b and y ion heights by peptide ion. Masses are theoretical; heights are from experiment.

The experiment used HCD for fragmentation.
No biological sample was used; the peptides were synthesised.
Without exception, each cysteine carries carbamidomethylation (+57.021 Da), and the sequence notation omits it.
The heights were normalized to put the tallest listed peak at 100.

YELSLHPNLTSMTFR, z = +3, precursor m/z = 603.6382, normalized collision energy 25
293.113|29 (b2)
406.197|2 (b3)
423.235|1 (y3)
533.771|6 (y9(2+))
534.280|3 (b9(2+))
554.276|1 (y4)
602.301|6 (y10(2+))
641.308|5 (y5)
658.843|3 (y11(2+))
702.359|21 (y12(2+))
742.355|3 (y6)
743.372|2 (b6)
758.901|100 (y13(2+))
823.422|23 (y14(2+))
1066.535|10 (y9)
1067.552|4 (b9)

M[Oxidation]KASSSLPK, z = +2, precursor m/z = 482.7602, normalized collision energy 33
147.113|28 (y1)
244.166|100 (y2)
266.160|3 (y5(2+))
276.138|14 (b2)
347.175|7 (b3)
357.250|4 (y3)
409.243|5 (y8(2+))
434.207|2 (b4)
444.282|2 (y4)
531.314|4 (y5)
608.271|6 (b6)
618.346|26 (y6)
689.383|50 (y7)
721.355|16 (b7)
817.478|6 (y8)

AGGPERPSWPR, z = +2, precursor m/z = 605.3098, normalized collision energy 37
129.066|8 (b2)
175.119|40 (y1)
186.087|4 (b3)
272.172|28 (y2)
399.722|32 (y6(2+))
458.251|4 (y3)
512.770|4 (y8(2+))
541.281|8 (y9(2+))
545.283|4 (y4)
568.284|20 (b6)
569.791|8 (y10(2+))
642.336|100 (y5)
752.369|12 (b8)
938.448|36 (b9)
1035.501|4 (b10)

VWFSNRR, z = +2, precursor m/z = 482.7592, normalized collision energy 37
175.119|89 (y1)
266.651|4 (y4(2+))
286.155|54 (b2)
331.220|4 (y2)
340.185|24 (y5(2+))
433.223|100 (b3)
445.263|3 (y3)
532.295|22 (y4)
679.363|45 (y5)
790.399|7 (b6)
865.443|9 (y6)

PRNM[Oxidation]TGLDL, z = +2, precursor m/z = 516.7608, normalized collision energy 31
132.102|78 (y1)
247.129|96 (y2)
254.161|23 (b2)
258.123|6 (b4(2+))
308.647|14 (b5(2+))
337.158|51 (b6(2+))
368.204|13 (b3)
393.700|9 (b7(2+))
451.213|75 (b8(2+))
515.240|23 (b4)
616.287|23 (b5)
673.309|100 (b6)
786.393|86 (b7)
901.420|88 (b8)

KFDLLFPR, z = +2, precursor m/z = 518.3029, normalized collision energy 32
175.119|6 (y1)
272.172|16 (y2)
276.171|12 (b2)
391.198|11 (b3)
419.240|26 (y3)
504.282|4 (b4)
532.324|34 (y4)
617.366|3 (b5)
645.408|51 (y5)
760.435|98 (y6)
764.434|3 (b6)
907.504|100 (y7)

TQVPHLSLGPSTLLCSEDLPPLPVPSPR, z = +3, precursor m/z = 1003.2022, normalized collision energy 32
175.119|3 (y1)
230.114|12 (b2)
272.172|3 (y2)
329.182|2 (b3)
456.257|24 (y4)
480.287|44 (y9(2+))
609.828|2 (b12(2+))
652.378|30 (y6)
666.370|4 (b13(2+))
676.378|4 (b6)
763.410|3 (b7)
765.462|2 (y7)
862.515|19 (y8)
876.494|5 (b8)
933.515|5 (b9)
959.567|100 (y9)
1072.651|8 (y10)
1187.678|7 (y11)
1218.648|3 (b12)
1316.721|4 (y12)
1331.732|6 (b13)
1403.753|8 (y13)
1444.816|9 (b14)
1563.784|6 (y14)
1676.868|3 (y15)
1935.948|3 (b18)

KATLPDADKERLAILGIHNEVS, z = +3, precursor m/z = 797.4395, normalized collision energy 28
200.139|15 (b2)
414.271|31 (b4)
585.263|23 (y5)
761.933|15 (b14(2+))
789.952|23 (y14(2+))
812.415|15 (b8)
818.475|15 (b15(2+))
846.986|8 (b16(2+))
882.984|15 (y16(2+))
903.528|46 (b17(2+))
972.057|31 (b18(2+))
989.024|100 (y18(2+))
1045.566|8 (y19(2+))
1096.089|38 (y20(2+))
1131.608|31 (y21(2+))

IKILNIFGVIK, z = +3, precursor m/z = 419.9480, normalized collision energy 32
147.113|59 (y1)
242.186|25 (b2)
260.197|69 (y2)
282.181|14 (y5(2+))
355.270|20 (b3)
359.265|8 (y3)
416.287|100 (y4)
452.287|45 (y8(2+))
468.354|9 (b4)
563.355|73 (y5)
582.397|30 (b5)
676.439|14 (y6)
695.481|13 (b6)
903.566|10 (y8)

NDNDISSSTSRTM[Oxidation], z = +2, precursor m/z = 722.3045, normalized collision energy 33
166.053|8 (y1)
230.077|33 (b2)
267.101|5 (y2)
344.120|8 (b3)
459.147|59 (b4)
510.234|8 (y4)
572.231|5 (b5)
611.282|11 (y5)
698.314|26 (y6)
785.346|48 (y7)
872.378|100 (y8)
985.462|24 (y9)
1100.489|11 (y10)
1214.532|5 (y11)